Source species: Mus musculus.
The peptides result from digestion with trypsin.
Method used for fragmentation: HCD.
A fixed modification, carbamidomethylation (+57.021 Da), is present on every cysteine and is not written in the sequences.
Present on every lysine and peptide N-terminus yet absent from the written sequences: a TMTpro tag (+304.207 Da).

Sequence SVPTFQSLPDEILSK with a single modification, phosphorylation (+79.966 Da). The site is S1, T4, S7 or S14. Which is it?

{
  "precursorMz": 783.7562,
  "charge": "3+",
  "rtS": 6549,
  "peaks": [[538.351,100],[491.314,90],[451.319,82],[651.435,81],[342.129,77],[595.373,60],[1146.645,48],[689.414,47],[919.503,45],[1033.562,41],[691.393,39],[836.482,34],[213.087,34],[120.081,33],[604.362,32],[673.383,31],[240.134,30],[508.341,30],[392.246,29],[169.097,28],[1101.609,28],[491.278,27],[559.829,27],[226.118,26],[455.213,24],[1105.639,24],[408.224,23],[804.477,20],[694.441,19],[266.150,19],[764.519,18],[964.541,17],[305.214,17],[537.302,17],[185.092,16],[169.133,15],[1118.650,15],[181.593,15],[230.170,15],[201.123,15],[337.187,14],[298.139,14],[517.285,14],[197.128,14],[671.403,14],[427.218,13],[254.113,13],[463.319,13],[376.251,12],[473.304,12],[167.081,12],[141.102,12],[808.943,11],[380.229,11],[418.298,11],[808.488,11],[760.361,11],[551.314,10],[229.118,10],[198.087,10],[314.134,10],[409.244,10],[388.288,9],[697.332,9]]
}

It is on S7, making the peptide SVPTFQS[Phospho]LPDEILSK. Looking at b4 at 689.414, b5 at 836.482 and b6 at 964.541, the match is with S7, not with T4. Take b2 at 491.314, b4 at 689.414 and b5 at 836.482: this evidence fits S7 and not S1. The signal assigned to y2 at 538.351, y3 at 651.435 and y7 at 1105.639 is compatible with S7 and not with S14.

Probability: 0.99
Annotated peaks: 120.081 (Imm-F), 169.133 (int(VP-CO)), 185.092 (int(PD-CO)), 197.128 (int(VP)), 201.123 (int(LS)), 213.087 (int(PD)), 305.214 (cleaved tag), 342.129 (int(PDE)), 392.246 (b1), 451.319 (y1), 455.213 (int(LPDE)), 463.319 (a2), 473.304 (b2-H2O), 491.314 (b2), 538.351 (y2), 651.435 (y3), 671.403 (b4-H2O), 689.414 (b4), 764.519 (y4), 808.488 (a5), 836.482 (b5), 964.541 (b6), 1033.562 (b7-H3PO4), 1105.639 (y7), 1146.645 (b8-H3PO4)